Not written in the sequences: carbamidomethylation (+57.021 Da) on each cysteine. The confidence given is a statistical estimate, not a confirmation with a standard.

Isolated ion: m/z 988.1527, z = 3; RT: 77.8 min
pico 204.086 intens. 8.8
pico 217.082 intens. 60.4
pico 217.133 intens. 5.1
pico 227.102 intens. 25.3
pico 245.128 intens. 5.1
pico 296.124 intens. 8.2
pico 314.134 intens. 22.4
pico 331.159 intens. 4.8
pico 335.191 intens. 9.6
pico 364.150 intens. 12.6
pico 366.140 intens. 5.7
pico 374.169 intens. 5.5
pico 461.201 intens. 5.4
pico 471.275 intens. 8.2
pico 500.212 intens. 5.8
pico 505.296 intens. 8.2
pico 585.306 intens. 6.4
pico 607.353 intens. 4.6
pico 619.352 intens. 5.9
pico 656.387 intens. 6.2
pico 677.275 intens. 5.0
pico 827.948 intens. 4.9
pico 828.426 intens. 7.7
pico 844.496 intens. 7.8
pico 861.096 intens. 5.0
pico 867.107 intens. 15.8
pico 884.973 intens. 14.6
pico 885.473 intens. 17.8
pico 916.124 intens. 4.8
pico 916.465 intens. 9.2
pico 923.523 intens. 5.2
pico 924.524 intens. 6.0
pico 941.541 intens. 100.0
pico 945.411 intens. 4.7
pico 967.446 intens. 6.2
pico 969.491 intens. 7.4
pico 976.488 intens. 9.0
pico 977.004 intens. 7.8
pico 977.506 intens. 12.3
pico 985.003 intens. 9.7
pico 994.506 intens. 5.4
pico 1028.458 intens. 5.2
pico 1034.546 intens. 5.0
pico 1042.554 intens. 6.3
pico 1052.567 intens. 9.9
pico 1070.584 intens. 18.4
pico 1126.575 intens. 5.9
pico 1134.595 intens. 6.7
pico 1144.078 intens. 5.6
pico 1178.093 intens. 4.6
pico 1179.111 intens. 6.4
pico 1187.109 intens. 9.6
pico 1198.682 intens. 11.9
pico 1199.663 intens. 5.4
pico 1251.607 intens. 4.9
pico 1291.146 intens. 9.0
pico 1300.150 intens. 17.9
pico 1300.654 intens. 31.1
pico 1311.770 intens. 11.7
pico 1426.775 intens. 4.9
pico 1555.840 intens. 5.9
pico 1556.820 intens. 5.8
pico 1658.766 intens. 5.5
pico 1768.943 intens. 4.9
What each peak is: y3 = 335.191; y5 = 505.296; y6 = 619.352; y8 = 844.496; y9 = 941.541; y9(2+) = 471.275; y10 = 1070.584; y11 = 1198.682; y12 = 1311.770; y12(2+) = 656.387; y13 = 1426.775; y14 = 1555.840; y15(2+) = 827.948; y16 = 1768.943; y16(2+) = 884.973; y18(2+) = 1034.546; y20(2+) = 1187.109; y21(2+) = 1251.607; y22(2+) = 1300.150; y22(3+) = 867.107; y23(3+) = 916.124; b2 = 217.082; b3 = 364.150; b4 = 461.201; b6 = 677.275; y9-18 = 923.523; y9-17 = 924.524; y10-18 = 1052.567; y17-17(2+) = 969.491; y19-18(2+) = 1134.595; y20-18(2+) = 1178.093; y22-18(2+) = 1291.146; int(FP-28) = 217.133; int(PE) = 227.102; int(FP) = 245.128; int(PES-18) = 296.124; int(PES) = 314.134; int(EFP) = 374.169; int(PPKNGI) = 607.353; y16(2+)+i = 885.473; y23(3+)+i = 916.465; y22(2+)+i = 1300.654
Top candidate: SEFPESW(+31.99)LWNVEDLKEPPKNGISTK
Posterior probability: 70%
Alternatives: SEFPESWLW(+31.99)NVEDLKEPPKNGISTK (20%)
Protein's organism: Homo sapiens; Measured neutral mass: 2961.436 Da

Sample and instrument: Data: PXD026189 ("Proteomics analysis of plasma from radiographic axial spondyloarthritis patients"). Origin (species): Homo sapiens. Plasma depleted of six abundant proteins (Hu6 affinity cartridge), short SDS-PAGE migration, single band excised, trypsin digestion, label-free LC-MS/MS on Q Exactive HF. Sample conditions: material: depleted plasma; treatment: adalimumab; clinical group: axial spondyloarthritis, non-responder. The proteins were cleaved with trypsin. Measured on Q Exactive HF.